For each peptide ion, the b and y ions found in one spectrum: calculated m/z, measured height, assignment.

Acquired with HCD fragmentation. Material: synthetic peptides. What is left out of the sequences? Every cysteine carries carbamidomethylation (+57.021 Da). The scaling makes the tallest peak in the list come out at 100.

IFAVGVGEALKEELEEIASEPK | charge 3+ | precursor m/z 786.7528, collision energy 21
147.1128 <3> [y1]
244.1656 <61> [y2]
261.1598 <82> [b2]
332.1969 <60> [b3]
373.2082 <19> [y3]
387.2056 <2> [y7²⁺]
431.2653 <32> [b4]
451.7269 <3> [y8²⁺]
460.2402 <28> [y4]
488.2867 <11> [b5]
508.2690 <3> [y9²⁺]
531.2773 <34> [y5]
543.3213 <2> [b11²⁺]
587.3552 <21> [b6]
607.8426 <2> [b12²⁺]
644.3614 <16> [y6]
672.3639 <18> [b13²⁺]
701.3590 <8> [y12²⁺]
728.9059 <8> [b14²⁺]
757.9011 <4> [y13²⁺]
773.4039 <21> [y7]
793.4196 <17> [y14²⁺]
793.4272 <17> [b15²⁺]
844.4564 <7> [b9]
857.9409 <24> [y15²⁺]
857.9485 <24> [b16²⁺]
886.4517 <39> [y16²⁺]
902.4465 <19> [y8]
914.4905 <12> [b17²⁺]
935.9858 <12> [y17²⁺]
950.0091 <11> [b18²⁺]
957.5404 <6> [b10]
964.4966 <67> [y18²⁺]
993.5251 <6> [b19²⁺]
1014.0308 <24> [y19²⁺]
1015.5306 <22> [y9]
1049.5493 <100> [y20²⁺]
1058.0464 <4> [b20²⁺]
1123.0835 <10> [y21²⁺]
1273.6158 <3> [y11]
1343.7206 <4> [b13]

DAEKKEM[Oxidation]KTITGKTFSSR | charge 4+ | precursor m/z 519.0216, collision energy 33
175.1190 <16> [y1]
187.0713 <23> [b2]
248.6293 <6> [y4²⁺]
262.1510 <6> [y2]
299.1532 <11> [y5²⁺]
316.1139 <7> [b3]
349.1830 <67> [y3]
363.2007 <5> [y6²⁺]
391.7114 <5> [y7²⁺]
442.2352 <20> [y8²⁺]
458.2466 <5> [y12³⁺]
488.7420 <15> [b8²⁺]
492.9291 <19> [b13³⁺]
496.2514 <100> [y4]
498.7773 <36> [y9²⁺]
526.6116 <19> [b14³⁺]
539.2659 <7> [b9²⁺]
543.9592 <11> [y14³⁺]
549.3011 <24> [y10²⁺]
572.3038 <5> [b5]
575.6345 <2> [b15³⁺]
586.6575 <19> [y15³⁺]
595.8079 <5> [b10²⁺]
597.2991 <86> [y5]
613.3486 <6> [y11²⁺]
629.6716 <15> [y16³⁺]
646.3317 <8> [b11²⁺]
653.3507 <4> [y17³⁺]
674.8425 <10> [b12²⁺]
701.3464 <7> [b6]
725.3940 <5> [y6]
738.8900 <19> [b13²⁺]
751.3876 <4> [y13²⁺]
782.4155 <10> [y7]
815.4351 <3> [y14²⁺]
883.4632 <11> [y8]

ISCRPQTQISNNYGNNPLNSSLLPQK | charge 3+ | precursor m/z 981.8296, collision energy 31
147.1128 <3> [y1]
201.1234 <3> [b2]
275.1714 <4> [y2]
372.2242 <100> [y3]
485.3082 <16> [y4]
486.2400 <3> [b8²⁺]
517.2551 <11> [b4]
548.8217 <8> [y10²⁺]
685.4243 <4> [y6]
700.3410 <11> [b12²⁺]
742.3665 <5> [b6]
772.4564 <11> [y7]
781.8726 <9> [b13²⁺]
843.4141 <4> [b7]
867.4048 <3> [b15²⁺]
886.4993 <18> [y8]
971.4727 <22> [b8]
1084.5568 <29> [b9]
1096.6361 <39> [y10]
1130.0322 <3> [b20²⁺]
1171.5889 <10> [b10]
1210.6790 <10> [y11]
1285.6317 <12> [b11]
1286.6323 <5> [b23²⁺]
1324.7219 <4> [y12]
1381.7434 <9> [y13]
1399.6747 <9> [b12]
1544.8068 <3> [y14]
1733.8024 <4> [b15]
1847.8453 <3> [b16]

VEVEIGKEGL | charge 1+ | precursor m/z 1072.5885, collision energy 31
229.1183 <77> [b2]
318.1660 <6> [y3]
328.1867 <39> [b3]
446.2609 <47> [y4]
457.2293 <100> [b4]
503.2824 <92> [y5]
570.3134 <21> [b5]
616.3665 <49> [y6]
627.3348 <13> [b6]
745.4091 <13> [y7]
755.4298 <8> [b7]
844.4775 <26> [y8]
884.4724 <72> [b8]
941.4938 <13> [b9]

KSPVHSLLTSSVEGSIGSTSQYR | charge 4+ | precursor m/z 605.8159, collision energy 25
175.1190 <4> [y1]
327.6639 <4> [y5²⁺]
338.1823 <6> [y2]
371.1799 <3> [y6²⁺]
375.2189 <2> [b7²⁺]
399.6907 <3> [y7²⁺]
431.7609 <4> [b8²⁺]
455.9173 <9> [b13³⁺]
456.2327 <11> [y8²⁺]
466.2408 <8> [y3]
474.9244 <8> [b14³⁺]
482.2847 <2> [b9²⁺]
503.9351 <15> [b15³⁺]
525.8007 <3> [b10²⁺]
528.2595 <2> [y10²⁺]
541.6298 <2> [b16³⁺]
549.3143 <2> [b5]
553.2729 <21> [y4]
560.6370 <3> [b17³⁺]
569.3168 <9> [b11²⁺]
618.8510 <21> [b12²⁺]
654.3206 <15> [y5]
683.3723 <19> [b13²⁺]
703.3588 <3> [y20³⁺]
711.8830 <22> [b14²⁺]
741.3526 <26> [y6]
755.3990 <62> [b15²⁺]
798.3741 <100> [y7]
811.9410 <4> [b16²⁺]
840.4518 <6> [b17²⁺]
911.4581 <6> [y8]
998.4902 <2> [y9]
1055.5116 <2> [y10]

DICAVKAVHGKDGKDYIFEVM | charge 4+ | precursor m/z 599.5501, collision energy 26
150.0583 <76> [y1]
229.1183 <8> [b2]
249.1267 <16> [y2]
389.1489 <2> [b3]
460.1860 <1> [b4]
497.7606 <4> [b9²⁺]
624.3209 <6> [b17³⁺]
673.3436 <17> [b18³⁺]
701.3396 <5> [y12²⁺]
716.3578 <100> [b19³⁺]
723.0273 <4> [y19³⁺]
740.3904 <21> [b14²⁺]
749.3807 <92> [b20³⁺]
935.9777 <4> [b17²⁺]
1009.5118 <7> [b18²⁺]
1074.0331 <6> [b19²⁺]

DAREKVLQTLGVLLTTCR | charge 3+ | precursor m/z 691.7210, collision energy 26
175.1190 <39> [y1]
436.1973 <14> [y3]
537.2449 <74> [y4]
577.8300 <80> [b10²⁺]
631.3503 <20> [y11²⁺]
650.3290 <65> [y5]
655.8750 <74> [b12²⁺]
712.4170 <91> [b13²⁺]
763.4131 <100> [y6]
768.9590 <40> [b14²⁺]
812.4625 <28> [b7]
862.4815 <28> [y7]
919.5030 <91> [y8]

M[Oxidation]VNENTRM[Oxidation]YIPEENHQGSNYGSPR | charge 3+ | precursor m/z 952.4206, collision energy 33
175.1190 <4> [y1]
247.1111 <14> [b2]
272.1717 <19> [y2]
361.1540 <5> [b3]
416.2252 <13> [y4]
483.2254 <5> [y9²⁺]
504.7155 <14> [b8²⁺]
551.7549 <31> [y10²⁺]
586.2472 <8> [b9²⁺]
608.7763 <19> [y11²⁺]
673.2976 <8> [y12²⁺]
693.3315 <12> [y6]
780.3635 <17> [y7]
786.3453 <71> [y14²⁺]
820.3582 <19> [b13²⁺]
837.3849 <100> [y8]
842.8873 <6> [y15²⁺]
945.9091 <11> [b15²⁺]
965.4435 <76> [y9]
1008.4237 <4> [b8]
1009.9384 <6> [b16²⁺]
1102.5024 <19> [y10]
1171.4871 <7> [b9]
1216.5454 <12> [y11]
1284.5712 <27> [b10]
1571.6833 <36> [y14]

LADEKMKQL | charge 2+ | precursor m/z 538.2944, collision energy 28
185.1284 <60> [b2]
446.2339 <37> [y7²⁺]
472.7471 <48> [b8²⁺]
481.7524 <100> [y8²⁺]
816.4284 <47> [b7]
891.4604 <98> [y7]
962.4976 <59> [y8]

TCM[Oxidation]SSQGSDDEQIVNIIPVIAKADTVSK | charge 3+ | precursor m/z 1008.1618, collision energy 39
147.1128 <15> [y1]
234.1448 <28> [y2]
262.0856 <70> [b2]
409.1210 <17> [b3]
434.2609 <22> [y4]
496.1530 <19> [b4]
549.2878 <20> [y5]
564.8348 <12> [y11²⁺]
583.1851 <11> [b5]
620.3250 <40> [y6]
711.2437 <19> [b6]
748.4199 <36> [y7]
819.4570 <31> [y8]
932.5411 <15> [y9]
1128.6624 <100> [y11]
1214.3936 <9> [b11]
1241.7463 <19> [y12]
1342.4521 <13> [b12]
1567.9418 <10> [y15]

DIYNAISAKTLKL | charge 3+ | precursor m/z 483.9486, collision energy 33
132.1019 <29> [y1]
187.1441 <2> [y3²⁺]
229.1183 <68> [b2]
260.1969 <45> [y2]
301.7154 <1> [y5²⁺]
337.2340 <1> [y6²⁺]
373.2809 <7> [y3]
380.7500 <19> [y7²⁺]
392.1816 <3> [b3]
437.2920 <19> [y8²⁺]
472.8106 <31> [y9²⁺]
474.3286 <16> [y4]
506.2245 <2> [b4]
529.8320 <40> [y10²⁺]
577.2617 <4> [b5]
611.3637 <61> [y11²⁺]
673.4607 <18> [y6]
760.4927 <100> [y7]
873.5768 <37> [y8]
944.6139 <33> [y9]
1058.6569 <6> [y10]

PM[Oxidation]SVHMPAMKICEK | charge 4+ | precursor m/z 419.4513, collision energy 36
147.1128 <100> [y1]
245.0954 <27> [b2]
276.1554 <14> [y2]
284.6310 <59> [b5²⁺]
332.1275 <34> [b3]
350.1513 <7> [b6²⁺]
431.1959 <63> [b4]
434.1962 <8> [b8²⁺]
436.1860 <83> [y3]
440.2250 <6> [y7²⁺]
467.2166 <32> [b12³⁺]
488.7513 <24> [y8²⁺]
549.2701 <62> [y4]
568.2548 <51> [b5]
677.3651 <39> [y5]
699.2953 <18> [b6]
808.4056 <30> [y6]
879.4427 <35> [y7]
976.4954 <13> [y8]

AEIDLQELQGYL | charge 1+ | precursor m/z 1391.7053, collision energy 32
201.0870 <62> [b2]
295.1652 <7> [y2]
314.1711 <30> [b3]
429.1980 <100> [b4]
480.2453 <9> [y4]
542.2820 <50> [b5]
670.3406 <45> [b6]
799.3832 <87> [b7]
912.4673 <12> [b8]
1040.5259 <5> [b9]
1097.5474 <17> [b10]

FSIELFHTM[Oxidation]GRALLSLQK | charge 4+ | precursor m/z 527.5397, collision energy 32
147.1128 <51> [y1]
235.1077 <52> [b2]
275.1714 <11> [y2]
348.1918 <3> [b3]
388.2554 <3> [y3]
457.5906 <19> [y12³⁺]
475.2875 <10> [y4]
477.2344 <3> [b4]
493.3113 <5> [y9²⁺]
506.6134 <32> [y13³⁺]
544.3081 <48> [y14³⁺]
566.8290 <8> [y10²⁺]
587.3223 <80> [y15³⁺]
588.3715 <4> [y5]
590.3184 <4> [b5]
617.3528 <46> [y11²⁺]
625.0170 <89> [y16³⁺]
654.0276 <100> [y17³⁺]
668.3293 <24> [b11²⁺]
685.8823 <67> [y12²⁺]
701.4556 <2> [y6]
759.4165 <66> [y13²⁺]
772.4927 <2> [y7]
815.9585 <42> [y14²⁺]
860.4480 <3> [b15²⁺]
880.4798 <53> [y15²⁺]